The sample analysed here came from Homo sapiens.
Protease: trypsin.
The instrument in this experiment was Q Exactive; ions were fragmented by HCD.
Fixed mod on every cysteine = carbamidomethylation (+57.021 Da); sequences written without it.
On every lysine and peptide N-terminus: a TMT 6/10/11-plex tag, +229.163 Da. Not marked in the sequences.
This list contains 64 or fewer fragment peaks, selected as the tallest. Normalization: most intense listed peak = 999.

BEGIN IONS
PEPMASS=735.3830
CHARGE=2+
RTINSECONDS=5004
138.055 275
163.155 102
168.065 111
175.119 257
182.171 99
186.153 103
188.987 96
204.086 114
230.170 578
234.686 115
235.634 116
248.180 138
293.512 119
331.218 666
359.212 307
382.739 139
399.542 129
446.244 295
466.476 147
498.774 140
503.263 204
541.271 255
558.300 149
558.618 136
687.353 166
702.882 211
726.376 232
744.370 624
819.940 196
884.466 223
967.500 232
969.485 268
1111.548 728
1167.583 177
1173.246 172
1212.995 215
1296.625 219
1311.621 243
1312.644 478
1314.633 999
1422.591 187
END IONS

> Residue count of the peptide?
A total of 14 residues.

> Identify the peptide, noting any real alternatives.
1) ESGPSGPAGPTGAR	firm

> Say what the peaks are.
y13 (1111.55); a1 (331.22); b6 (744.37); whole tag (230.17); b1 (359.21); b2 (446.24); b9 (969.49); y1 (175.12); y6-17 (541.27); y11 (967.50); b3 (503.26); b11 (1167.58); b5 (687.35); y6 (558.30)